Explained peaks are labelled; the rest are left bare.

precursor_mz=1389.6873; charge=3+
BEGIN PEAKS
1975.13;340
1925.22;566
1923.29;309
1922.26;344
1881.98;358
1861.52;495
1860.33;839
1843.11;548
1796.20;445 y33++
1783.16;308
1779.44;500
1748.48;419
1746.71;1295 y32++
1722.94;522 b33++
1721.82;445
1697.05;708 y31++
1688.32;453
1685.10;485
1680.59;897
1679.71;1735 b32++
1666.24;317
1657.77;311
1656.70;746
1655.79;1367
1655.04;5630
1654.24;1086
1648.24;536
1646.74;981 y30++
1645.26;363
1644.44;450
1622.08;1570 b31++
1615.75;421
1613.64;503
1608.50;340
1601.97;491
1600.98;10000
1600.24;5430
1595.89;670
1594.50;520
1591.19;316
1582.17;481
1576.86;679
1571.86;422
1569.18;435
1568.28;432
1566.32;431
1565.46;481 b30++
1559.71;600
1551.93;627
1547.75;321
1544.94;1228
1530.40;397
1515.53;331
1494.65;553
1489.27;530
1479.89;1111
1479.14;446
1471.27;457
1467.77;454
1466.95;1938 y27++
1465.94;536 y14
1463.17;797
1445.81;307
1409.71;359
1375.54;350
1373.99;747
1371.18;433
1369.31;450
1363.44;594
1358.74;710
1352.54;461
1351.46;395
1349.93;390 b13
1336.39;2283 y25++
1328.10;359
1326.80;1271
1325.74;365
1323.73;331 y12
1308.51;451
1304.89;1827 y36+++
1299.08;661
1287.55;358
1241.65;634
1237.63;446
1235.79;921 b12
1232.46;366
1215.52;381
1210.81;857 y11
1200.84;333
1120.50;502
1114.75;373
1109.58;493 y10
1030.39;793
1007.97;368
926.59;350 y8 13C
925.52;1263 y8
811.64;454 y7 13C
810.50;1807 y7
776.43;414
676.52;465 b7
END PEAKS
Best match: AALPSHVVTMLDNFPTNLHPMSQLSAAITALN(deam)SESNFAR 90%
Elemental formula: C182H288N50O58S2
Calculated monoisotopic mass: 4166.0565 Da
Error: -3.9 ppm
Matched intensity: 26%
Backbone bonds with an ion: 16 of 38
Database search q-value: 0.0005
Order not fixed by the main ion series: A1-L3, P4-H6, M10-D12, P15-S25, E34-R39

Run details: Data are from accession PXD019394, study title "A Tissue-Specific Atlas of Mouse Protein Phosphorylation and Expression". Biological source: Mus musculus. Sample conditions: run type: fraction series; material: brain; extract: whole proteome, in-gel tryptic digest; fraction: 8. Protease for the digest: trypsin. Data were collected with CID fragmentation on LTQ Orbitrap. Expect fragment mass errors of up to 0.5 m/z.